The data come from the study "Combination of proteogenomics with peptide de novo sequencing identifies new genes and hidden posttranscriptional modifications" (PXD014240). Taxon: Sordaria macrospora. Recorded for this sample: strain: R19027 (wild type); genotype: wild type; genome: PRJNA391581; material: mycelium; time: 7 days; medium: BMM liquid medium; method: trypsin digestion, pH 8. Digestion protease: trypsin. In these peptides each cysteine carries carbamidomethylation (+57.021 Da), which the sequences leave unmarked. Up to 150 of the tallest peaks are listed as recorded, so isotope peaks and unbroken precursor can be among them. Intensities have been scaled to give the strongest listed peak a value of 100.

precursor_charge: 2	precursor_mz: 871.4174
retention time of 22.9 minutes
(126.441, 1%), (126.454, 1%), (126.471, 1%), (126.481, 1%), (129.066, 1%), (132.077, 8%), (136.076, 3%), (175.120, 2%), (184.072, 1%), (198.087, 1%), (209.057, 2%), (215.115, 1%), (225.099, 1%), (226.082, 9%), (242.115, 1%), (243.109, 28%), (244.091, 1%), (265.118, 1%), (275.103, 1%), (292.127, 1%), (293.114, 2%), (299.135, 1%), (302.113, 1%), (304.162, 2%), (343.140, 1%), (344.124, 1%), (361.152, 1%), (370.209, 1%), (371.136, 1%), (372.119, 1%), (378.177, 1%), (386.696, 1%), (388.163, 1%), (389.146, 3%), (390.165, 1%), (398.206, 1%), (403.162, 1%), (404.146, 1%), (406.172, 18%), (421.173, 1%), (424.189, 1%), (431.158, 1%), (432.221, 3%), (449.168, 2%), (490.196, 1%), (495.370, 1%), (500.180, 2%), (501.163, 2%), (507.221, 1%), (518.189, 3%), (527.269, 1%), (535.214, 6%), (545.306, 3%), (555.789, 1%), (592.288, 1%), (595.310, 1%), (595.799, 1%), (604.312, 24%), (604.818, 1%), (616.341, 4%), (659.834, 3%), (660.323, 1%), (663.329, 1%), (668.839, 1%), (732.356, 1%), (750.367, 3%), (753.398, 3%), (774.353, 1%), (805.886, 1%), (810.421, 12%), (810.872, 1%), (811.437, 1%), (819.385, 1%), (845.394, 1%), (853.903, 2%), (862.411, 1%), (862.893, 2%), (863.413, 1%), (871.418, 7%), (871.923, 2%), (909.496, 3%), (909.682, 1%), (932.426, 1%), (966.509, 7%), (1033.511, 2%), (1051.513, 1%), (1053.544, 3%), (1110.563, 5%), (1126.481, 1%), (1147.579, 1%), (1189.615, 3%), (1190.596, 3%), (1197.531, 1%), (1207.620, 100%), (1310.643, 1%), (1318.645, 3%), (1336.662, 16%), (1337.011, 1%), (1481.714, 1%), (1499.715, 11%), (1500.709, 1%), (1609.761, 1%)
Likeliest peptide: NQYEPGSGVGHALQER
Assignment confidence: 0.99
Other possibilities: n/a
Formula: C73H112N24O26; Calculated monoisotopic mass: 1740.8180 Da; Bonds covered: 14 of 15; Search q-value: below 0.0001; Taxon: Sordaria macrospora; Precursor neutral mass: 1740.820 Da; Order taken from the database: N1-Q2
Marked peaks: 1207.620 [y(12)]; 243.109 [b(2)]; 604.312 [y(12)++]; 406.172 [b(3)]; 1336.662 [y(13)]; 810.421 [y(7)]; 1499.715 [y(14)]; 226.082 [b(2)-NH3]; 871.418 [p++]; 966.509 [y(9)]; 535.214 [b(4)]; 1110.563 [y(11)]; 616.341 [y(5)]; 389.146 [b(3)-NH3]; 518.189 [b(4)-NH3]; 136.076 [imm Y]; 909.496 [y(8)]; 659.834 [y(13)-H2O++]; 545.306 [y(4)]; 753.398 [y(6)]; 1189.615 [y(12)-H2O]; 1318.645 [y(13)-H2O]; 432.221 [y(3)]; 1053.544 [y(10)]; 1190.596 [y(12)-NH3]; 750.367 [y(14)++]; 175.120 [y(1)]; 862.893 [p-NH3++]; 293.114 [YE internal]; 871.923 [p++ isotope]; 304.162 [y(2)]; 604.818 [y(12)++ isotope]; 595.310 [y(12)-H2O++]; 1609.761 [y(15)-H2O]; 507.221 [a(4)]; 1500.709 [y(14) isotope]; 1197.531 [b(12)]; 862.411 [p-H2O++]; 215.115 [a(2)]; 1126.481 [b(11)]; 421.173 [QYE internal]; 388.163 [b(3)-H2O]; 225.099 [b(2)-H2O]; 403.162 [QYE-H2O internal]; 805.886 [y(15)-NH3++]; 265.118 [YE-CO internal]; 668.839 [y(13)++]; 1481.714 [y(14)-H2O]; 555.789 [y(11)++]; 378.177 [a(3)]; 660.323 [y(13)-NH3++]; 595.799 [y(12)-NH3++]; 527.269 [y(10)++]; 292.127 [QY internal]; 390.165 [YEP internal]; 242.115 [PGS internal]; 398.206 [PGSGV internal]; 299.135 [PGSG internal]; 275.103 [YE-H2O internal]